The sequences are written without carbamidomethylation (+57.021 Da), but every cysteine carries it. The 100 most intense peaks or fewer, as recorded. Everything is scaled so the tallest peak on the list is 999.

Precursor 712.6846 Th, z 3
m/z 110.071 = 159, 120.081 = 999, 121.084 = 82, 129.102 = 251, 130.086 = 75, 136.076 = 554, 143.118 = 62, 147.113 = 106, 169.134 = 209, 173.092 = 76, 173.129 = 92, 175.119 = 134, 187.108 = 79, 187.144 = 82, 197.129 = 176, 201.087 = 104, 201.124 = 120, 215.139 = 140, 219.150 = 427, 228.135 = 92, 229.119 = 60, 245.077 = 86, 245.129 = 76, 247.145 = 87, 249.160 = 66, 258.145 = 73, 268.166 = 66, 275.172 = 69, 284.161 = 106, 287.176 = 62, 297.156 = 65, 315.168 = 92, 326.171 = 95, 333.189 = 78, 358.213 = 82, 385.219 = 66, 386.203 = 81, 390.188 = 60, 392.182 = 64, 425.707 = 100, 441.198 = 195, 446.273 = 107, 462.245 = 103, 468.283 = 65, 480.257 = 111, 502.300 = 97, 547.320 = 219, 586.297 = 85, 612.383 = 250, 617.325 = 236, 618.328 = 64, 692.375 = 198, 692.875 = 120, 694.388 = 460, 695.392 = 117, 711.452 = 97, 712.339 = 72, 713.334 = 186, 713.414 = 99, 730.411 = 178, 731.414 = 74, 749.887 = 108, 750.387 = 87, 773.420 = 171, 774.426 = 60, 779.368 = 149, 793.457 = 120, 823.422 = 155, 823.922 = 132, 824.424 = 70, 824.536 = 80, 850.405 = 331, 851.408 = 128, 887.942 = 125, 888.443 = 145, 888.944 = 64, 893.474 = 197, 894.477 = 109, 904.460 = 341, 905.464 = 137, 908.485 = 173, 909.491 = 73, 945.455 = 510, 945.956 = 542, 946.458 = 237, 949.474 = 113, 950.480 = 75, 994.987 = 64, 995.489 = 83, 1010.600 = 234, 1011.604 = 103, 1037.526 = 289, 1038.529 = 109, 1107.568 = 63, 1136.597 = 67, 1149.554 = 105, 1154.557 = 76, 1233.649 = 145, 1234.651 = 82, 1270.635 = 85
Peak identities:
175.119	y1 +R
586.297	y9²⁺
692.375	y11²⁺ +LV
749.887	y12²⁺ +D
823.422	y13²⁺ +F
887.942	y14²⁺ +E
945.455	y15²⁺ +D
994.987	y16²⁺ +V
247.145	b2 +FV
1154.557	y9-NH3
219.150	a2
120.081	imm. F
121.084	imm. F+i
692.875	y11²⁺+i
750.387	y12²⁺+i
823.922	y13²⁺+i
824.424	y13²⁺+2i
888.443	y14²⁺+i
888.944	y14²⁺+2i
945.956	y15²⁺+i
946.458	y15²⁺+2i
995.489	y16²⁺+i
Sequences that fit: {"FVDEFDLVGEIWEERPR": 0.99}
Mods: none
Elemental formula: C98H142N24O30
Error: -0.2 ppm
Matched intensity: 31%
Cleavages seen: 8 of 16
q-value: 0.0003
Measured neutral mass: 2135.032 Da
Order not fixed by the main ion series: L7-V8, G9-P16
Apparently also in the isolation window: VTTLGELVPLLNR, 2+, precursor 712.93. Ions: b2 201.124, y5 612.383, y6 711.452, y7 824.536, y9 1010.600

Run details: Digestion protease: trypsin. Peptides were fragmented with HCD and the spectra were recorded on Orbitrap Exploris 480.